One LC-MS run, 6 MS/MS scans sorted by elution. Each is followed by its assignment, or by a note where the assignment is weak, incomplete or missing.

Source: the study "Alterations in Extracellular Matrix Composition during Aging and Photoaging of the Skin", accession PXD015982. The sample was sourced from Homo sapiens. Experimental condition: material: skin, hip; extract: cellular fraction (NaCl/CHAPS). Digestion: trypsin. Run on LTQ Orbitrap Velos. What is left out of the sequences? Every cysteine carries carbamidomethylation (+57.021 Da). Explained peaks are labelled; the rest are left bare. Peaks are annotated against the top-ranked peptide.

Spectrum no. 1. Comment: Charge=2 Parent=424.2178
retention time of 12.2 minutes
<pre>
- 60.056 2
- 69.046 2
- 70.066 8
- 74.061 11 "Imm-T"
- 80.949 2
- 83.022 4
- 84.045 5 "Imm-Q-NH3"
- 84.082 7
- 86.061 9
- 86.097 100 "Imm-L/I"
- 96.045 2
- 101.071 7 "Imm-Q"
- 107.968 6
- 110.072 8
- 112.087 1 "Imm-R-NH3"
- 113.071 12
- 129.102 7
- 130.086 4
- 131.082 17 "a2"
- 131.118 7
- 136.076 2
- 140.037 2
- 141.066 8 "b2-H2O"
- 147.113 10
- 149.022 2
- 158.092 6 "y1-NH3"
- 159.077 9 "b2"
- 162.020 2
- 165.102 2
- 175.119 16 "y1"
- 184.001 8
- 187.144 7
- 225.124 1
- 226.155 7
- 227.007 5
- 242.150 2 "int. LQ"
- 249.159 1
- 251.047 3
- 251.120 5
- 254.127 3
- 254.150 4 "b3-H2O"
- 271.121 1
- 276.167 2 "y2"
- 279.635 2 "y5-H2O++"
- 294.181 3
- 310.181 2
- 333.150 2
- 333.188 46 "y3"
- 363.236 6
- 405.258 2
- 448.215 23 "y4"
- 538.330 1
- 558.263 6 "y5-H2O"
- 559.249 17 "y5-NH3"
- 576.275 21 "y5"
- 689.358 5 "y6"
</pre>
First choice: GTLQDGTR (confidence 99%)
Intensity explained: 66%
Cleavages seen: 6 of 7
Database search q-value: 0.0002
Order taken from the database: G1-T2

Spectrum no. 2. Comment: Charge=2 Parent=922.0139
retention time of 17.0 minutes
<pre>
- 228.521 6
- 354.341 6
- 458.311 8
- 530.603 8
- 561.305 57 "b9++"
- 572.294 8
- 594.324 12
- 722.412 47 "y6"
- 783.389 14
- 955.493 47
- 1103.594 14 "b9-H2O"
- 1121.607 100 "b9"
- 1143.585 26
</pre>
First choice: RDLEHLMLLIGELYK (confidence 60%); or other (confidence 40%)

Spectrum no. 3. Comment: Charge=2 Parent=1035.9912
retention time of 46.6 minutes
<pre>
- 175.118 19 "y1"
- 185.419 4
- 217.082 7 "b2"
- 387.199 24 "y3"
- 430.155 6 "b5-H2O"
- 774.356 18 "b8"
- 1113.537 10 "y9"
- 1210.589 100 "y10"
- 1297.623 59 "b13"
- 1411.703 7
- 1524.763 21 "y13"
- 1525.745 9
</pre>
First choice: SEGSSVNLSPPLEQCVPDR (confidence 90%)
Intensity explained: 93%
Cleavages seen: 8 of 18
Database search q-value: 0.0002
Order taken from the database: S1-E2, G3-V6, N7-L8, P11-E13, Q14-V16, P17-D18

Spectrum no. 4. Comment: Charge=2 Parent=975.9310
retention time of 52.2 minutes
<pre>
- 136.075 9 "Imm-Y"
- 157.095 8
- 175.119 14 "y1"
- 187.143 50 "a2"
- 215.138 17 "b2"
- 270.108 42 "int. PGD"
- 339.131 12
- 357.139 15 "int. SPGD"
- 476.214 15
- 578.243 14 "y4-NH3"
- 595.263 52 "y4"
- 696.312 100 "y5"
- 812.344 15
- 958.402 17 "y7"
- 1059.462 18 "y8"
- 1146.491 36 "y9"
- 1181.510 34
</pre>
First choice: TLSPGDSFSTFDTPYCR (confidence 90%)
Intensity explained: 82%
Cleavages seen: 7 of 16
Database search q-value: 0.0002
Order taken from the database: T1-L2, S3-F8, F11-D12, P14-C16

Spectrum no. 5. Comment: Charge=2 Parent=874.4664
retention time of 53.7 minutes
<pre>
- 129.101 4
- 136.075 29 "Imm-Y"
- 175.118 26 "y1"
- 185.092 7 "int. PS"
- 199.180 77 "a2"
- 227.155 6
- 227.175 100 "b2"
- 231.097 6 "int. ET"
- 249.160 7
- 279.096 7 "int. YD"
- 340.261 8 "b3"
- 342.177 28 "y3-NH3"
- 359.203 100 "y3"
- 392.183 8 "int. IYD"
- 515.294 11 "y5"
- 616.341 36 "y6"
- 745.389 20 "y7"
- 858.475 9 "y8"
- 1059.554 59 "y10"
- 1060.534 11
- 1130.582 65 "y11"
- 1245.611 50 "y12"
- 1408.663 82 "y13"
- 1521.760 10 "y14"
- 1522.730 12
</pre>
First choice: LLIYDASNLETGVPSR (confidence 99%)
Intensity explained: 95%
Cleavages seen: 11 of 15
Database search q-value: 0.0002
Order taken from the database: S7-N8, G12-V13, P14-S15

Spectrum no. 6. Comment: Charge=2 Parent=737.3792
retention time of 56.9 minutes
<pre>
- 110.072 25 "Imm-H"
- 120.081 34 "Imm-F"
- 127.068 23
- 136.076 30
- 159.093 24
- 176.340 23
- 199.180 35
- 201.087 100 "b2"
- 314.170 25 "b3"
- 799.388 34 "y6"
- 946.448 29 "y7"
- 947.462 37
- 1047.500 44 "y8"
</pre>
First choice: EALLTFMEQVHR (confidence 90%)
Intensity explained: 63%
Cleavages seen: 5 of 11
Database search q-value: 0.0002
Order taken from the database: E1-A2, M7-R12